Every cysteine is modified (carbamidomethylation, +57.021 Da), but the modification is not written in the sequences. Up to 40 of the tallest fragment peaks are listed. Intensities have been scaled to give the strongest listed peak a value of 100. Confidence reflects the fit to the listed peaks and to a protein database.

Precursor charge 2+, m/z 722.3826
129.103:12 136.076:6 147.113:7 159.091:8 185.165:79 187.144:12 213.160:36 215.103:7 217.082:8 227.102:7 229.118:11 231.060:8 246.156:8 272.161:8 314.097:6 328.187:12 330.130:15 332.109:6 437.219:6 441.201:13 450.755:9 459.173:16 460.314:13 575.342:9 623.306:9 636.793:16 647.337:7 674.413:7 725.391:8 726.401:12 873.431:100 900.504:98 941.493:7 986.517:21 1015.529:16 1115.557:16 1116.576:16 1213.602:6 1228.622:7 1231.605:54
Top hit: LVDTDPEVDSIIK - secure, 99%
Molecular formula: C63H106N14O24
Calculated monoisotopic mass: 1442.7504 Da
Precursor mass error: +0.1 ppm
Matched intensity: 61%
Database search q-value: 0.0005
Organism: Saccharomyces cerevisiae
Fragment annotation:
m/z 129.103: y1-H2O
m/z 147.113: y1
m/z 185.165: a2
m/z 213.160: b2
m/z 215.103: internal VD
m/z 217.082: internal DT
m/z 227.102: internal PE
m/z 229.118: internal EV
m/z 314.097: internal DTD-H2O
m/z 328.187: b3
m/z 332.109: internal DTD
m/z 441.201: internal DPEV
m/z 450.755: y8(2+)
m/z 460.314: y4
m/z 575.342: y5
m/z 623.306: b6-H2O
m/z 674.413: y6
m/z 900.504: y8
m/z 1015.529: y9
m/z 1116.576: y10
m/z 1213.602: y11-H2O
m/z 1231.605: y11

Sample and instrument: The origin of the sample is Saccharomyces cerevisiae. Sample details: material: affinity-purified protein complexes from cell lysate; medium: YPD rich medium; time: grown to OD600 1.0; extract: anti-FLAG or IgG bead affinity purification, on-bead trypsin digest. Digestion protease: trypsin. Fragmentation was carried out by HCD, with Q Exactive HF as the instrument.